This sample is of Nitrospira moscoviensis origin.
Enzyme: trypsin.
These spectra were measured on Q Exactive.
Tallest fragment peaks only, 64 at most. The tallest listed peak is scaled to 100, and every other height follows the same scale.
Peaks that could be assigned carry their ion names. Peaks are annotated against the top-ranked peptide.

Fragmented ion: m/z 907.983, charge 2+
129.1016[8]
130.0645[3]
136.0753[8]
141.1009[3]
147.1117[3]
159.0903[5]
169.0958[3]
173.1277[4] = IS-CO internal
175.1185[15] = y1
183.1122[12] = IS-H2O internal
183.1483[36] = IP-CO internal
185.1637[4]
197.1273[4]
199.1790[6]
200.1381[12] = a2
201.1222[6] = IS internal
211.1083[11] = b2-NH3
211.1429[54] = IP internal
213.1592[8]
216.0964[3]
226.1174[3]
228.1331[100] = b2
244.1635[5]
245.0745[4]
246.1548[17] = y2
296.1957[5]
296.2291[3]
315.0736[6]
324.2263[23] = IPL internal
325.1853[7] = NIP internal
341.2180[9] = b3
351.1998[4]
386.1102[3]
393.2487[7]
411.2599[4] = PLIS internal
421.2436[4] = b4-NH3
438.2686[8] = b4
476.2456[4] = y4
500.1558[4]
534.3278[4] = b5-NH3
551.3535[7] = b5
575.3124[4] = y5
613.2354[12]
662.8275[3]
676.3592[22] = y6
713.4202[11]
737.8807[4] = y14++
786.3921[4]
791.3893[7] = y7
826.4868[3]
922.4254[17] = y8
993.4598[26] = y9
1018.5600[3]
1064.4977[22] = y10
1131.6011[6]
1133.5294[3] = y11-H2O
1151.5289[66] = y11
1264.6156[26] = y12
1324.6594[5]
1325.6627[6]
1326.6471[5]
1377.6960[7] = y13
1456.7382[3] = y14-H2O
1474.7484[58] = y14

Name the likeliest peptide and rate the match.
{"INIPLISAAMDTVTEAR": "99%"}